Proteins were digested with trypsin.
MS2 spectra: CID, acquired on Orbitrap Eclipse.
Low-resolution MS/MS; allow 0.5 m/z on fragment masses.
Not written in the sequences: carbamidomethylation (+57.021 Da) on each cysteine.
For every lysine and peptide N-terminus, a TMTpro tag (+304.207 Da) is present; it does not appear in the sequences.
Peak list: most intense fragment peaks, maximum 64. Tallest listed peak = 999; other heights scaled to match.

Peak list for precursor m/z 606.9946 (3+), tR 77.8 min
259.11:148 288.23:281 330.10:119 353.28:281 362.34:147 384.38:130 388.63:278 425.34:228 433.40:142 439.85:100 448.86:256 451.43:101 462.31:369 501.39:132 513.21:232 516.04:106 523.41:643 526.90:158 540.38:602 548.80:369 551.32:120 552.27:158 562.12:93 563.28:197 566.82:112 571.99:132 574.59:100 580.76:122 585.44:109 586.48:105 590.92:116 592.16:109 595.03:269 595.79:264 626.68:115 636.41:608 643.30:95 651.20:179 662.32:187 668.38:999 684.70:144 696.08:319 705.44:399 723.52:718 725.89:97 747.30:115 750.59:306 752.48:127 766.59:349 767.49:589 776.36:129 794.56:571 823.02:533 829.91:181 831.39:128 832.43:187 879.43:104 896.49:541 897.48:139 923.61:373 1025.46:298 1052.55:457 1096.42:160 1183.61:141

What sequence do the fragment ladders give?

Precursor: m/z 606.9946; charge: 3+; neutral mass: 1817.962 Da.

Start at 19.018 (water plus a proton) and follow the y series from the C-terminus:
y2 288.23: +269.21 = a mass that would fit L/I + R
y3 425.34: +137.11 = H
y4 540.38: +115.04 = D
y5 668.38: +128.00 = Q
y6 767.49: +99.11 = V
y7 896.49: +129.00 = E
y8 1025.46: +128.97 = E
y10 1183.61: +158.15 = a mass that would fit A + S, or G + T
Intact peptide (MH+) less the final y ion: 635.36 = a stretch that the mass alone does not identify

b-ion series, N-terminus onward, starting at 1.007 (a proton):
b2 523.41: +522.40 = a mass that would fit A + F, or A + M(+15.99), or M + S, after taking off the terminal +304.21
b3 636.41: +113.00 = L/I
b4 723.52: +87.11 = S
b5 794.56: +71.04 = A
b6 923.61: +129.05 = E
b7 1052.55: +128.94 = E

Result: <gap 522.40>LSAEEVQDH<gap 269.21>, incomplete where a mass is shown. Each L may be isoleucine.

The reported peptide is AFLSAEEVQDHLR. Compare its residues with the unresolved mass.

- [TMTpro]-AF: calculated 522.313, observed 522.40
- LR: calculated 269.185, observed 269.21
Peptide mass: 1817.960 Da (calculated).

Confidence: 99%
Explained peaks:
* 288.23 = y(2)+
* 384.38 = y(6)++
* 425.34 = y(3)+
* 448.86 = y(7)++
* 462.31 = b(6)++
* 513.21 = y(8)++
* 523.41 = b(2)+
* 526.90 = b(7)++
* 540.38 = y(4)+
* 548.80 = y(9)++
* 636.41 = b(3)+
* 668.38 = y(5)+
* 705.44 = b(4)-H2O+
* 723.52 = b(4)+
* 766.59 = b(11)++
* 767.49 = y(6)+
* 794.56 = b(5)+
* 823.02 = b(12)++
* 896.49 = y(7)+
* 897.48 = y(7)+ 13C
* 923.61 = b(6)+
* 1025.46 = y(8)+
* 1052.55 = b(7)+
* 1183.61 = y(10)+